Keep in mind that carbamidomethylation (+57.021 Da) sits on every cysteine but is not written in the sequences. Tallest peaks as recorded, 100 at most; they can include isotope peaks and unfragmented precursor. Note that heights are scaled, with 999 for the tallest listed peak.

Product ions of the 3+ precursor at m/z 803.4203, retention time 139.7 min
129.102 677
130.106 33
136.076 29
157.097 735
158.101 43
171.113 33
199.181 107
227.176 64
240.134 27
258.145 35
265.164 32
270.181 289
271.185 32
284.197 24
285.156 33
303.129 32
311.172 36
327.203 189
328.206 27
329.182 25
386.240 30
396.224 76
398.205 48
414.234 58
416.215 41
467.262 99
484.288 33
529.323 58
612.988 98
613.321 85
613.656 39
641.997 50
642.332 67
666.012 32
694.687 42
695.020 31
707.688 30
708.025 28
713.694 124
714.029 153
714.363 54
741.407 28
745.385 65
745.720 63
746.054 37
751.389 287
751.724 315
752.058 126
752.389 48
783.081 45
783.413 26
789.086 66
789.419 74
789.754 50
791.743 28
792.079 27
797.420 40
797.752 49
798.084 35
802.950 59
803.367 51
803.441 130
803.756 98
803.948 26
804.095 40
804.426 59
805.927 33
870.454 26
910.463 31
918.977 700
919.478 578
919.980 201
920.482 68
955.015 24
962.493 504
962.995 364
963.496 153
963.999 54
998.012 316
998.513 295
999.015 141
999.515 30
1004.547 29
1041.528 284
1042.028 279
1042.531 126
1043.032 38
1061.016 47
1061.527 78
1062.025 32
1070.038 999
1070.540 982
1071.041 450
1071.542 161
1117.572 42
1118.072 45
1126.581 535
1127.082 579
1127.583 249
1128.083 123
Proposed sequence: (carb)-ILGSASPEEEQEKPILDRPTR (confident, 99%)
PTMs: carbamylation on the N-terminus | Mass error: +2.0 ppm | Intensity explained: 88% | Backbone bonds with an ion: 12 of 20 | Species: Homo sapiens | Observed mass: 2407.239 Da | Order not shown by the fragments: E10-K13, P14-D17, R18-T20
Marked peaks:
129.102,a1+
130.106,a1+ isotope
157.097,b1+
158.101,b1+ isotope
171.113,internal LG
199.181,internal IL-CO
227.176,internal IL
240.134,internal EK-H2O
258.145,internal EK
265.164,y4++
270.181,b2+
271.185,b2+ isotope
303.129,internal GSAS
327.203,b3+
328.206,b3+ isotope
329.182,internal LGSA
386.240,a4+
396.224,b4-H2O+
414.234,b4+
467.262,b5-H2O+
484.288,y8++
529.323,y4+
694.687,y18+++
695.020,y18+++ isotope
713.694,y19+++
714.029,y19+++ isotope
714.363,y19+++ 2nd isotope
741.407,y12++
751.389,y20+++
751.724,y20+++ isotope
752.058,y20+++ 2nd isotope
752.389,y20+++ 3rd isotope
797.420,precursor-H2O+++
797.752,precursor-H2O+++ isotope
798.084,precursor-H2O+++ 2nd isotope
805.927,y13++
870.454,y14++
910.463,y15-NH3++
918.977,y15++
919.478,y15++ isotope
919.980,y15++ 2nd isotope
920.482,y15++ 3rd isotope
962.493,y16++
962.995,y16++ isotope
963.496,y16++ 2nd isotope
963.999,y16++ 3rd isotope
998.012,y17++
998.513,y17++ isotope
999.015,y17++ 2nd isotope
999.515,y17++ 3rd isotope
1041.528,y18++
1042.028,y18++ isotope
1042.531,y18++ 2nd isotope
1043.032,y18++ 3rd isotope
1061.527,y19-NH3++
1062.025,y19-NH3++ isotope
1070.038,y19++
1070.540,y19++ isotope
1071.041,y19++ 2nd isotope
1071.542,y19++ 3rd isotope
1117.572,b20++
1118.072,b20++ isotope
1126.581,y20++
1127.082,y20++ isotope
1127.583,y20++ 2nd isotope
1128.083,y20++ 3rd isotope

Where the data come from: The biological material was derived from Homo sapiens. Sample details: material: cells; strain: 143B.TK- and its rho0 derivative (mixed); method: SILAC labelling, Q Exactive; silac mix: rho0 cells versus parental 143B.TK- cells. Protease for the digest: trypsin. MS/MS fragmentation: HCD.